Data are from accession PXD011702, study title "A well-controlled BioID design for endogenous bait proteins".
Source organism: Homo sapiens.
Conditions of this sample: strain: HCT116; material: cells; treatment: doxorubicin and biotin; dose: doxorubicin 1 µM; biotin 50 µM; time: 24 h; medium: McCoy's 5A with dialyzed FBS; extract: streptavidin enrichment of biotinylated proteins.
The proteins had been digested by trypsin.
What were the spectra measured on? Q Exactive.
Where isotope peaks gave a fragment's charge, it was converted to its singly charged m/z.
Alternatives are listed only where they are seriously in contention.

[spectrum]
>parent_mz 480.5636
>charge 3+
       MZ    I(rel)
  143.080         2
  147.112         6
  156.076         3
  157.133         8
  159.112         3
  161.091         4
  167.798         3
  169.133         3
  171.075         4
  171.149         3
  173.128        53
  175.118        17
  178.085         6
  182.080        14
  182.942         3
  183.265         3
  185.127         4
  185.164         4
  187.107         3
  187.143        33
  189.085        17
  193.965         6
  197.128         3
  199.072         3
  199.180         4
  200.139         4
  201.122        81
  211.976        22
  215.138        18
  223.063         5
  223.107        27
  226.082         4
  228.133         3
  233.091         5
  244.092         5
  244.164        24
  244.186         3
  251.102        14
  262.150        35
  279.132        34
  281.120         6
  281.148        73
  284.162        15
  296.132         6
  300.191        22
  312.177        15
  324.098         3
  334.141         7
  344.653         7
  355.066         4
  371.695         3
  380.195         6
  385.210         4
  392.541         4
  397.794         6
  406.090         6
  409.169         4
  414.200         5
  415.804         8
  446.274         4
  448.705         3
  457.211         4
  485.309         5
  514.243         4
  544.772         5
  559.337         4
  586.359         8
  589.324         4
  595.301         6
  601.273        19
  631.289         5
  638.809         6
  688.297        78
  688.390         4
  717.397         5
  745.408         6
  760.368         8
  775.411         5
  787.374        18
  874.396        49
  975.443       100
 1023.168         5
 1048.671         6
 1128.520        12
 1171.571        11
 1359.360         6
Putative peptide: YSTLTSVSSHDSR 99%
Chemical formula: C59H94N18O24 | Precursor mass error: +0.1 ppm | Intensity explained: 36% | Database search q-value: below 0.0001 | Order taken from the database: S9-D11
Marked peaks: y1 (175.118), a2 (223.107), b2-H2O (233.091), b2 (251.102), y2 (262.150), b3-H2O (334.141), y6++ (344.653), y10++ (544.772), y5 (601.273), y12++ (638.809), y6 (688.297), y7 (787.374), y8 (874.396), y9 (975.443), y11-H2O (1171.571)